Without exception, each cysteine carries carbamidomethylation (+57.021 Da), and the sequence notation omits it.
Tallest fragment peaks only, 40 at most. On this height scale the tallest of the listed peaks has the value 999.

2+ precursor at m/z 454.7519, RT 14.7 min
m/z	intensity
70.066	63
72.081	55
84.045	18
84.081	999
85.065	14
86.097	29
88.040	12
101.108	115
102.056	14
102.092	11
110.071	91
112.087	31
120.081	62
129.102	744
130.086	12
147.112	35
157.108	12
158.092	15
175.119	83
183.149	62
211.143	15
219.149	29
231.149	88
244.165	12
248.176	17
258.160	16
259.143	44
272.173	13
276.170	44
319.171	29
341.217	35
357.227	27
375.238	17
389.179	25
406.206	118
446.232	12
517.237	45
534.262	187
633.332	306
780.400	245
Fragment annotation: y1 +R = 175.119 | y3 +GS = 319.171 | y4 +S = 406.206 | y5 +Q = 534.262 | y6 +V = 633.332 | y7 +F = 780.400 | b2 +KF = 276.170 | b3 +V = 375.238 | y1-H2O = 157.108 | y1-NH3 = 158.092 | y4-NH3 = 389.179 | y5-NH3 = 517.237 | b2-H2O = 258.160 | b2-NH3 = 259.143 | b3-H2O = 357.227 | a1 = 101.108 | a2 = 248.176 | p-NH3++ = 446.232 | imm(V) = 72.081 | imm(Q-NH3) = 84.045 | imm(K-NH3) = 84.081 | imm(R-NH3) = 112.087 | imm(F) = 120.081
Likeliest peptide: KFVQSGSR (prob. 0.55); else KFVQSSGR (prob. 0.35)
The evidence is split between these peptides.
Neutral mass: 907.489 Da

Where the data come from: Source organism: Homo sapiens. The sample: material: cell line; strain: COV318. Enzymatic digestion was performed using trypsin. Fragmentation mode: HCD.